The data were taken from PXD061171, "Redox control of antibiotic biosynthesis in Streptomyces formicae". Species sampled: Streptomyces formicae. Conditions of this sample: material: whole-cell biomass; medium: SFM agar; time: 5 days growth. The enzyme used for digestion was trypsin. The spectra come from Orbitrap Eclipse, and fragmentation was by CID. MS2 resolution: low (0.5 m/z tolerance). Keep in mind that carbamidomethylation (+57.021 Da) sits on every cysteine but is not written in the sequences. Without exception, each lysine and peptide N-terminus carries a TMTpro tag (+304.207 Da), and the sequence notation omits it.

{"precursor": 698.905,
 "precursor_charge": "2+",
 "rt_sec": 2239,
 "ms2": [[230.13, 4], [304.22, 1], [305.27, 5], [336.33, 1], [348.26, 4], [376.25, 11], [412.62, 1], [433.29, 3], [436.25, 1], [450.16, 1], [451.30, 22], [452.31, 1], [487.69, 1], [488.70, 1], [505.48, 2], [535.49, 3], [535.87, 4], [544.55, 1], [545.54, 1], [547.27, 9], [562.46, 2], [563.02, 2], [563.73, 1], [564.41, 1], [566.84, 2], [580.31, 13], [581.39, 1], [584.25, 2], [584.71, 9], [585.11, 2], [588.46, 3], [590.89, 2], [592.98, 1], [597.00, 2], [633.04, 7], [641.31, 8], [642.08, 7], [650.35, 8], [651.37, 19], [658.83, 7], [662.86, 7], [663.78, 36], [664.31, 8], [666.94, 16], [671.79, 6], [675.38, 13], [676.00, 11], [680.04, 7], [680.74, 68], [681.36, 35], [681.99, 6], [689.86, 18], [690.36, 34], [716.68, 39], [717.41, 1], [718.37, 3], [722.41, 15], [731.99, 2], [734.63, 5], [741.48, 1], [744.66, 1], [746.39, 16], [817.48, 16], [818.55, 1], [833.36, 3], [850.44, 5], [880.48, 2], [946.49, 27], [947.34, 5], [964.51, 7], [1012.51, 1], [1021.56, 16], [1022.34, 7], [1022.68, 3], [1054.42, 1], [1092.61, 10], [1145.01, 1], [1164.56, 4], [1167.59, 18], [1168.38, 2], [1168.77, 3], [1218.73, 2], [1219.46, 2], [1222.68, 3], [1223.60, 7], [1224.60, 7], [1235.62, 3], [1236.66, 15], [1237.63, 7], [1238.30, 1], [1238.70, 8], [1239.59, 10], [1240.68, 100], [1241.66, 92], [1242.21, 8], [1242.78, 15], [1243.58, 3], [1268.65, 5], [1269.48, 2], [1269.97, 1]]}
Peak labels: 451.30 -> y1 +K, 580.31 -> y2 +E, 651.37 -> y3 +A, 722.41 -> y4 +A, 850.44 -> y5 +Q, 964.51 -> y6 +N, 1021.56 -> y7 +G, 376.25 -> b1 +A, 547.27 -> b3 +GN, 675.38 -> b4 +Q, 746.39 -> b5 +A, 817.48 -> b6 +A, 946.49 -> b7 +E, 833.36 -> y5-NH3, 348.26 -> a1, 718.37 -> a5, 690.36 -> precursor-H2O 2+, 452.31 -> y1 iso1, 581.39 -> y2 iso1, 818.55 -> b6 iso1, 947.34 -> b7 iso1
Potential peptides:
  AGNQAAEK [confident]
Modifications: only the fixed ones; Formula: C47[13C]14H103N13[15N]4O19; Monoisotopic mass: 1395.7967 Da; Share of listed intensity explained: 25%; Protein match: Glycosyl hydrolase (KY5_7052c, A0A291QJS6); Position in protein: 324-331; Residues the ladder does not order: none